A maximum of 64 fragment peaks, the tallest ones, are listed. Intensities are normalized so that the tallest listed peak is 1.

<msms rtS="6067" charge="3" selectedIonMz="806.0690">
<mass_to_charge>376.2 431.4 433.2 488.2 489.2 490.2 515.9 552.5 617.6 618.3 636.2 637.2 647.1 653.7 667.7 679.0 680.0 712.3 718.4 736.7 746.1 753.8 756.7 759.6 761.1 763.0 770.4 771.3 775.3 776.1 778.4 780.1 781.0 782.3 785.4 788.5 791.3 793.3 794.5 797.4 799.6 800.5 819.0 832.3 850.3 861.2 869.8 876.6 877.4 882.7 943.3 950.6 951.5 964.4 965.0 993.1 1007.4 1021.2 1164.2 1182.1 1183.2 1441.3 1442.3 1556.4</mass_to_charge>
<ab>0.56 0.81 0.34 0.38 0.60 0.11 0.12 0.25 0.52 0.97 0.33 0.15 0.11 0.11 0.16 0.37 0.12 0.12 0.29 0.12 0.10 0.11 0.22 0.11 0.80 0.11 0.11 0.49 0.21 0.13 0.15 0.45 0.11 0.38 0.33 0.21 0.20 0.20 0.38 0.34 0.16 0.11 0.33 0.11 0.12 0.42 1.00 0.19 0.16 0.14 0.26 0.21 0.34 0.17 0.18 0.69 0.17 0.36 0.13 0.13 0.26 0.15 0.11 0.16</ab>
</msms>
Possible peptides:
* GESELYTSDTVMQNPQFIK[TMT6plex] [very high]
Modified residues: a TMT 6/10/11-plex tag on K19; Elemental formula: C103[13C]4H167N24[15N]O36S; Monoisotopic mass: 2415.1831 Da; Error: +0.9 ppm; Matched intensity: 46%; Bond coverage: 12 of 18; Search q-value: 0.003; Observed mass: 2415.185 Da
Peaks accounted for: 376.2 y1 | 431.4 y5^2 | 488.2 y6^2 | 489.2 y2 | 490.2 y2 iso1 | 515.9 b5 | 617.6 y8^2 | 636.2 y3 | 637.2 y3 iso1 | 667.7 y9^2 | 679.0 b6 | 680.0 b6 iso1 | 712.3 b13-18^2 | 775.3 y11^2 | 778.4 b14^2 | 780.1 b7 | 781.0 b7 iso1 | 819.0 y12^2 | 861.2 y5 | 869.8 y13^2 | 964.4 b17^2 | 1007.4 y15^2 | 1021.2 b18^2 | 1182.1 b11 | 1441.3 b13 | 1442.3 b13 iso1

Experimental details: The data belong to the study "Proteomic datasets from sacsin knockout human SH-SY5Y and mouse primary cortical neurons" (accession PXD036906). The sample was prepared from Mus musculus. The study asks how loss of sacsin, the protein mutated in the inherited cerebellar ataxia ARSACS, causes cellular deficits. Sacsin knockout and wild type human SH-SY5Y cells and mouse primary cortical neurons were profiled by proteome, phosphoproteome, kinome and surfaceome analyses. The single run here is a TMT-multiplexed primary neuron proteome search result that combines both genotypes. Enzyme used for proteolysis: trypsin. Which fragmentation method? CID. Fragment tolerance: 0.5 m/z.